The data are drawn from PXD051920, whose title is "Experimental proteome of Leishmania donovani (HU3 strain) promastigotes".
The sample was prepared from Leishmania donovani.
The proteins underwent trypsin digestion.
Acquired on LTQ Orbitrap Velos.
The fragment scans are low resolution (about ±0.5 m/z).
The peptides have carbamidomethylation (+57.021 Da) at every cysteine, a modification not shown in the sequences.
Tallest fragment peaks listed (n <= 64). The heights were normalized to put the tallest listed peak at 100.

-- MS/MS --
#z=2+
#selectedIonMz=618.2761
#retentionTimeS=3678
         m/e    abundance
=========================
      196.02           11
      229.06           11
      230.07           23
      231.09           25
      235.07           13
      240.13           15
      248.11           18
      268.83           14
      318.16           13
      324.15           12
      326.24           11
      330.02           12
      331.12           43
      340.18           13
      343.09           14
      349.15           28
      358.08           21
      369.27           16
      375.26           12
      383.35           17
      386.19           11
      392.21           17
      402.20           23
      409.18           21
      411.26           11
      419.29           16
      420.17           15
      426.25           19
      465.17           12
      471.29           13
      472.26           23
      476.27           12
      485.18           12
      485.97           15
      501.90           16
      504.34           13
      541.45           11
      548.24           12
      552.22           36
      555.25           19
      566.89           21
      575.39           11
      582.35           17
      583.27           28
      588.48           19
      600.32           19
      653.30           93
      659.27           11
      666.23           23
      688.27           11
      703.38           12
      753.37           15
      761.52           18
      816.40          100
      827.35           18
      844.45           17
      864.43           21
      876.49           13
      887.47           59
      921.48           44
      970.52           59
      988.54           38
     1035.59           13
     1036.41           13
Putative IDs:
#1 CSTAYTE(me)YAR: 90%
Mods: methylation on E7 | Chemical formula: C52H78N14O19S | Calculated monoisotopic mass: 1234.5288 Da | Explained intensity: 43% | Backbone bonds with an ion: 6 of 9 | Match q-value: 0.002
Annotation:
409.18	y3
552.22	y4
653.30	y5
816.40	y6
887.47	y7
988.54	y8
248.11	b2
349.15	b3
420.17	b4
583.27	b5
827.35	b7
230.07	b2-18
331.12	b3-18
402.20	b4-18
666.23	b6-18
392.21	a4 or y3-17